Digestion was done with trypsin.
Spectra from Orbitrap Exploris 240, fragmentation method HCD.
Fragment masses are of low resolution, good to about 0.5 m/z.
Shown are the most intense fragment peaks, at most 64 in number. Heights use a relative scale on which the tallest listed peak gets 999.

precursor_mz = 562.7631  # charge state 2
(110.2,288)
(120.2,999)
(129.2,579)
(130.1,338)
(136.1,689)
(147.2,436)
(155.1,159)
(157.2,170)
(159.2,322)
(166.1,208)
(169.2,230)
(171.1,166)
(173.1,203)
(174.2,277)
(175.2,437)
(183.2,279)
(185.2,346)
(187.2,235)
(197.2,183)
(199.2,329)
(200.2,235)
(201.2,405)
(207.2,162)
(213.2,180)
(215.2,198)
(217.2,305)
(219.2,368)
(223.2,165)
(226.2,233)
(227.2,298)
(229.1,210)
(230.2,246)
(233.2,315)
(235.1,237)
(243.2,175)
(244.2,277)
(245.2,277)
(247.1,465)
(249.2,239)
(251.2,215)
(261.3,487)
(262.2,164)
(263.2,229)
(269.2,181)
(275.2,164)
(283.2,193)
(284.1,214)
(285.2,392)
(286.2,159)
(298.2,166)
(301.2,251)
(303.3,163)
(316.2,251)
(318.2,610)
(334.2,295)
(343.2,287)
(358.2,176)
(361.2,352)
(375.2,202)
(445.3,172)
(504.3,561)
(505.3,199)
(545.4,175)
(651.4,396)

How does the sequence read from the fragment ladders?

Precursor m/z = 562.7631, charge = 2+, neutral mass = 1123.512 Da.

y-ion ladder, read starting at the C-terminus, from H2O plus a proton (19.018):
y1 147.2: +128.2 = K/Q
y2 261.3: +114.1 = N
y3 318.2: +56.9 = G
y4 504.3: +186.1 = W
y5 651.4: +147.1 = F
The gap from the last y ion to the whole peptide (MH+) is 473.1, which corresponds to a gap (residues unknown)

b series, N-terminal residue first, counted from a proton (1.007):
b2 247.1: +246.1 = a gap consistent with D + M, or F + V, or M(+15.99) + V
b3 361.2: +114.1 = N

b 361.2 plus y 651.4 differs from the neutral mass plus two protons by 112.9 = L/I

That gives <246.1>NLFWGN(K/Q); these steps do not settle the rest. Mass does not tell L from I, so L stands for either.

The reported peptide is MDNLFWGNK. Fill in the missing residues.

MD weighs 246.067, for the gap of 246.1.
The peptide's calculated mass is 1123.512 Da.

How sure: 0.99
Assignments:
120.2	imm F
318.2	y3
129.2	y1-H2O
504.3	y4
261.3	y2
247.1	b2
147.2	y1
651.4	y5
219.2	a2
361.2	b3
159.2	imm W
343.2	b3-H2O
244.2	y2-NH3
229.1	b2-H2O
505.3	y4 isotope
243.2	y2-H2O